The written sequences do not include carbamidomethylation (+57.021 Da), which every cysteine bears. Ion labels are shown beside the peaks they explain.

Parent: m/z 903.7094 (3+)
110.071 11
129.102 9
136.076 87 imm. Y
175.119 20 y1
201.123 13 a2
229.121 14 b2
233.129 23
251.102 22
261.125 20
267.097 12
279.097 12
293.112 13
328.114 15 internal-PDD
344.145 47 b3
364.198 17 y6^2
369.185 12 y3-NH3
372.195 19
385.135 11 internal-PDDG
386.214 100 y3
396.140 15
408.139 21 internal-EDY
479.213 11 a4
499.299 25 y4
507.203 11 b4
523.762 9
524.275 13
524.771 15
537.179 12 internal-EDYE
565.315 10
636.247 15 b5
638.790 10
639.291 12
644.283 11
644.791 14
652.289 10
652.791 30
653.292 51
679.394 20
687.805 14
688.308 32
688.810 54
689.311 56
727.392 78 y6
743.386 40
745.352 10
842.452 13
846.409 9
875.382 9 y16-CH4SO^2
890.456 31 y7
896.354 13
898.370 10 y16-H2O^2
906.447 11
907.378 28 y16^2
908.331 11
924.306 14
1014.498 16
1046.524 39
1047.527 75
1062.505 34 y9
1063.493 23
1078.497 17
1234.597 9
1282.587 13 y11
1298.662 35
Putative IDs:
  VEDYEPYPDDGM(ox)GYGDYPMLPNR: 98%
Elemental formula: C119H165N27O42S2
Precursor error: +0.6 ppm
Intensity explained: 43%
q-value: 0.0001
Neutral mass: 2708.106 Da
Stretches of unproven order: V1-E2, P6-Y7, P8-M12, G13-Y14, G15-D16, P18-M19, P21-N22

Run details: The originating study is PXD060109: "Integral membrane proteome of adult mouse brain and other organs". Sample origin: Mus musculus. Experimental condition: genotype: wild type; material: spleen; extract: integral membrane fraction (carbonate-extracted); time: adult. Digestion protease: trypsin.